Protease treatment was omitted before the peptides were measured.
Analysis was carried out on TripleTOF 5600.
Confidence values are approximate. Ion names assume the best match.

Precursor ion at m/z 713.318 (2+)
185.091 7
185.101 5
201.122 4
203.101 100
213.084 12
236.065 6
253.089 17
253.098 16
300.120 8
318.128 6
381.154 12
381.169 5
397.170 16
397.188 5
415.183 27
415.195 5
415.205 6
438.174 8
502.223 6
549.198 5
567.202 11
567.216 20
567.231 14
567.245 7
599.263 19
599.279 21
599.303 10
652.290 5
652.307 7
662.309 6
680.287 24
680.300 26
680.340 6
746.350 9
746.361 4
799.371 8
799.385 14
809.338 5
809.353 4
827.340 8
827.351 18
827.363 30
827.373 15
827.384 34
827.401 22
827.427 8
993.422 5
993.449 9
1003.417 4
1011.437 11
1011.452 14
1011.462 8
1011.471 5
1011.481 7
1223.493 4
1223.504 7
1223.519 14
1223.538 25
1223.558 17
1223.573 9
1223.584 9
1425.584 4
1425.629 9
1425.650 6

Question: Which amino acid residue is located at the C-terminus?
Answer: Serine (S).

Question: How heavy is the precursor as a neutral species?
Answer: 1424.621 Da, obtained as 2 × (m/z − 1.00728).

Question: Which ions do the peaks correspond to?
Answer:
  203.10 y2
  318.13 y3
  415.18 y4
  502.22 y5
  599.26 y6
  746.35 y7
  253.09 b2
  381.15 b3
  438.17 b4
  567.22 b5
  680.30 b6
  827.37 b7
  1011.45 b9
  1223.54 b11
  185.09 y2-H2O
  300.12 y3-H2O
  397.17 y4-H2O
  549.20 b5-H2O
  809.35 b7-H2O
  993.45 b9-H2O
  652.29 b12-NH3(2+)
  652.31 a6
  799.37 a7
  1425.63 parent

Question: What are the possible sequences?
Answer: DHQGELFPSPDPS 0.99